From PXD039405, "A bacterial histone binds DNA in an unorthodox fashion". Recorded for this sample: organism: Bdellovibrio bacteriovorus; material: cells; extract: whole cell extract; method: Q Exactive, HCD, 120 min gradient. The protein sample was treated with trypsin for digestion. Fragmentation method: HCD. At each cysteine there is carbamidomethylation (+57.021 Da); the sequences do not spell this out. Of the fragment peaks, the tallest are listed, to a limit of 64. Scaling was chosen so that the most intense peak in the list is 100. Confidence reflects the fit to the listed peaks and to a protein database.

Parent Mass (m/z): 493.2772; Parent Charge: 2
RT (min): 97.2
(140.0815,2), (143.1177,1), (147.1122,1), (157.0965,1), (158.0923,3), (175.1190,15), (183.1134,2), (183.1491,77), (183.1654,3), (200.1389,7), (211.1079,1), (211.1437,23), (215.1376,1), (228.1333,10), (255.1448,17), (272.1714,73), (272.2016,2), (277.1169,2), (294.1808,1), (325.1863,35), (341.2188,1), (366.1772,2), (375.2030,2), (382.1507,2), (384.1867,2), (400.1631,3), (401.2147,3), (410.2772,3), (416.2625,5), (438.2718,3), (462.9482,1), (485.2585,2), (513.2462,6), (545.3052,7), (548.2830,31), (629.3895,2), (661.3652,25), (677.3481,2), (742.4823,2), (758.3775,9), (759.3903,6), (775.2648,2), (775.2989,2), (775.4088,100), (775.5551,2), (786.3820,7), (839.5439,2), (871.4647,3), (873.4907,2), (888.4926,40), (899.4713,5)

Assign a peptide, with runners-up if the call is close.
PLNIFEPR
Probability correct: 99%

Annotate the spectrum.
175.1190	y1
272.1714	y2
401.2147	y3
548.2830	y4
661.3652	y5
775.4088	y6
888.4926	y7
211.1437	b2
325.1863	b3
438.2718	b4
158.0923	y1-NH3
255.1448	y2-NH3
384.1867	y3-NH3
758.3775	y6-NH3
871.4647	y7-NH3
183.1491	a2
410.2772	a4
200.1389	internal LN-CO
228.1333	internal LN
277.1169	internal FE
341.2188	internal LNI
375.2030	internal NIF

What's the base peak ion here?
The m/z 775.4088 peak is y6, meaning the last 6 residues (NIFEPR), charge 1+.